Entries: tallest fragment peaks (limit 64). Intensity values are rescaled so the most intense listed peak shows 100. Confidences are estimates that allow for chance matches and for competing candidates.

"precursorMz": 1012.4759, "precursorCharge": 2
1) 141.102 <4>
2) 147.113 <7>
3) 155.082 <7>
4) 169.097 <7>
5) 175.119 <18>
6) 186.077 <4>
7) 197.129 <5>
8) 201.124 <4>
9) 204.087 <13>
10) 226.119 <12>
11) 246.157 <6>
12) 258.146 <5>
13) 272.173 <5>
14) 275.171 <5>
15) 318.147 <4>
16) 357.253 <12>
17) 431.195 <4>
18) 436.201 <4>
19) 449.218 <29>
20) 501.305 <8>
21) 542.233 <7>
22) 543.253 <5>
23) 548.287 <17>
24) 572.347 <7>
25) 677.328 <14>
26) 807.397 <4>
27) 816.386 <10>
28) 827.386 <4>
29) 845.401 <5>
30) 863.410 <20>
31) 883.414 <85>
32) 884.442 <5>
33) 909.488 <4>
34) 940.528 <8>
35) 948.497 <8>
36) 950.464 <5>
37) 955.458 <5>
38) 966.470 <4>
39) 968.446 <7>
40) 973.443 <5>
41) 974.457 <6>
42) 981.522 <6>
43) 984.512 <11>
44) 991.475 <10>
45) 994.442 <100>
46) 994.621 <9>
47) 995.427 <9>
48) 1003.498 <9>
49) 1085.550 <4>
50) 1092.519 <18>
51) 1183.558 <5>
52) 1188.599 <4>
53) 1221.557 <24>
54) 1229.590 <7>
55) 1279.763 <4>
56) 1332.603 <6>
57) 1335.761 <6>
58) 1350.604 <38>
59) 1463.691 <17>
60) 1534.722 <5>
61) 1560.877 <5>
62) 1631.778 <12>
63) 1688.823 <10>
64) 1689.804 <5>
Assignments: y10 at 1350.604; y3 at 449.218; y9 at 1221.557; y6 at 863.410; y8 at 1092.519; y4 at 548.287; y11 at 1463.691; y5 at 677.328; y13 at 1631.778; internal GPA at 226.119; y13^2 at 816.386; y7 at 991.475; y1 at 147.113; y10-H2O at 1332.603; y2-NH3 at 258.146; y6-H2O at 845.401; b6-H2O at 543.253; y12 at 1534.722; y2 at 275.171; y13-H2O^2 at 807.397; b3-H2O at 318.147
Candidates:
1. TSFGPALEETQWEVC(pam)QK - probable, 90%
Modifications: propionamide on C15
Elemental formula: C89H134N22O30S
Theoretical neutral mass: 2022.9357 Da
Matched intensity: 37%
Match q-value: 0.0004
Species: Homo sapiens

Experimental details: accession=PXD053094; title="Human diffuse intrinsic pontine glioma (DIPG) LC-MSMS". organism=Homo sapiens. Sample details: material: anti-Flag immunoprecipitate from whole-cell lysate; extract: Flag affinity pull-down, SDS-PAGE gel bands. Peptides were produced with trypsin as the protease. Tandem mass spectra were obtained on Q Exactive HF by means of HCD fragmentation.